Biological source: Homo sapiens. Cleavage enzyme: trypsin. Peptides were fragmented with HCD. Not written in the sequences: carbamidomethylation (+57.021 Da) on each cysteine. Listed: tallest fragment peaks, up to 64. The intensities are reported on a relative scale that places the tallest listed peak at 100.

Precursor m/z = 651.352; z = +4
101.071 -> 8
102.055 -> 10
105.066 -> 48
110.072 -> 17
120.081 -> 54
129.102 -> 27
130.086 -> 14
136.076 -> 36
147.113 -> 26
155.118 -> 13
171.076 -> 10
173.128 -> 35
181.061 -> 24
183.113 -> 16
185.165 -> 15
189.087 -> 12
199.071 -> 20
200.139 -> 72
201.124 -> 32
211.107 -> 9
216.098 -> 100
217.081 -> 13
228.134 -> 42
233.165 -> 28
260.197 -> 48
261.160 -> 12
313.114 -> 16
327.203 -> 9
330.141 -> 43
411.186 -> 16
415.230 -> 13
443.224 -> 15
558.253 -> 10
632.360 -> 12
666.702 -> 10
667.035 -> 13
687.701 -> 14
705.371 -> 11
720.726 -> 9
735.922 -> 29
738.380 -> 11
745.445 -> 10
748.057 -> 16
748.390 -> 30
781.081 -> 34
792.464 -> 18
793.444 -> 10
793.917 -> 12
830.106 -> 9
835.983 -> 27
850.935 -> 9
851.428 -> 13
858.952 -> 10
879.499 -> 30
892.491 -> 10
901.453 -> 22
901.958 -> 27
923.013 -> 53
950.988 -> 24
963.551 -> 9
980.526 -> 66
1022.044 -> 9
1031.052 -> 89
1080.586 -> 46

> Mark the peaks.
ion	m/z
y1	147.113
y2	260.197
y13++	735.922
y14++	792.464
y15++	835.983
y16++	879.499
y17++	923.013
y18++	980.526
y19++	1031.052
y19+++	687.701
y20++	1080.586
y20+++	720.726
b2	216.098
b3	330.141
b4	443.224
y1-H2O	129.102
y1-NH3	130.086
y19-H2O++	1022.044
b2-NH3	199.071
b3-NH3	313.114
a4	415.230
internal VT-CO	173.128
internal VT-H2O	183.113
internal TD-CO	189.087
internal NI-CO	200.139
internal VT	201.124
internal TD	217.081
internal NI	228.134
internal NIV	327.203
imm Q	101.071
imm E	102.055

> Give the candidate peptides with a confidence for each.
1. SQNIVTDSSSLSAEAIRQRLADLK, 99%

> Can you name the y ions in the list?
y1, y2, y13, y14, y15, y16, y17, y18, y19 and y20.

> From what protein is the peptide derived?
Spectrin beta chain, non-erythrocytic 1 (SPTBN1, Q01082), residues 1548 to 1571.

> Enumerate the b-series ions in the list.
b2, b3 and b4.